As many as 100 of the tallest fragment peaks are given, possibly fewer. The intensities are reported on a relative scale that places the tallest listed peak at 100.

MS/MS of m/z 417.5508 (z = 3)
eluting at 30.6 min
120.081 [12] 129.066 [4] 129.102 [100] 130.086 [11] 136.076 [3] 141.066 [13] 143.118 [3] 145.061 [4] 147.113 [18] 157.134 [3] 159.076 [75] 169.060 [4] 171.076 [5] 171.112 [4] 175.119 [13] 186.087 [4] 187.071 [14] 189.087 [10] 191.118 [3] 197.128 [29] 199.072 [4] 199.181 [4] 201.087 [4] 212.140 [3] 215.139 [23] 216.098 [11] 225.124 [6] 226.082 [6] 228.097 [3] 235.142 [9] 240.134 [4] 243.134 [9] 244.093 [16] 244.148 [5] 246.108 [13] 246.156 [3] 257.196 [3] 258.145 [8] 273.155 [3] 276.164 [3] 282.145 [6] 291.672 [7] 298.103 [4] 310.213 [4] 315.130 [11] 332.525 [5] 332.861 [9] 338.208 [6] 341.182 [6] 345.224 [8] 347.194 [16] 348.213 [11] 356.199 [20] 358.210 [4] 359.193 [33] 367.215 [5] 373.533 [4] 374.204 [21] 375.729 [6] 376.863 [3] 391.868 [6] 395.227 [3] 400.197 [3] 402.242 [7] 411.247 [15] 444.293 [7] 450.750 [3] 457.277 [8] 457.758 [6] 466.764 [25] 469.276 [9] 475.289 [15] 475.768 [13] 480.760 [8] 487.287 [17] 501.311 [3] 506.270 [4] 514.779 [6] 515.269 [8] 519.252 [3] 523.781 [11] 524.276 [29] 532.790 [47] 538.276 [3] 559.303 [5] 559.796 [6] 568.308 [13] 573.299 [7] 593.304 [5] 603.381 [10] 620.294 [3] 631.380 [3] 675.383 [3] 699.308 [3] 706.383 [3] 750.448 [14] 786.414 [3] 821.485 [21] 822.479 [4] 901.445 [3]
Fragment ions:
| m/z | ion |
|---|---|
| 147.113 | y_1 |
| 347.194 | y_3 |
| 475.289 | y_4 |
| 603.381 | y_5 |
| 750.448 | y_6 |
| 375.729 | y_6^2+ |
| 821.485 | y_7 |
| 411.247 | y_7^2+ |
| 475.768 | y_8^2+ |
| 532.790 | y_9^2+ |
| 568.308 | y_10^2+ |
| 187.071 | b_2 |
| 129.102 | y_1-18 |
| 130.086 | y_1-17 |
| 258.145 | y_2-18 |
| 457.277 | y_4-18 |
| 367.215 | y_6-17^2+ |
| 402.242 | y_7-18^2+ |
| 466.764 | y_8-18^2+ |
| 523.781 | y_9-18^2+ |
| 524.276 | y_9-17^2+ |
| 559.303 | y_10-18^2+ |
| 559.796 | y_10-17^2+ |
| 169.060 | b_2-18 |
| 159.076 | a_2 |
| 315.130 | internal ANE |
| 120.081 | immonium F |
Hits:
1. DANEAFKKAEK | 99%
Formula: C54H87N15O19 | Calculated mass: 1249.6303 Da | Explained intensity: 51% | Cleavages seen: 9 of 10 | Observed mass: 1249.631 Da

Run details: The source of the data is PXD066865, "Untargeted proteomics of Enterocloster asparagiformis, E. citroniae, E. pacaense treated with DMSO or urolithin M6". Study of urolithin metabolism by gut Enterocloster species. Cultures of E. asparagiformis, E. citroniae and E. pacaense were treated with urolithin M6 or DMSO vehicle, and untargeted proteomics was used to find proteins induced by the urolithin, leading to a 10-hydroxy urolithin dehydroxylase operon (uxd). Conditions of this sample: material: cell lysate; treatment: vehicle (DMSO); time: 4 h. Protease used: trypsin. The mass spectrometer used for acquisition was Orbitrap Fusion.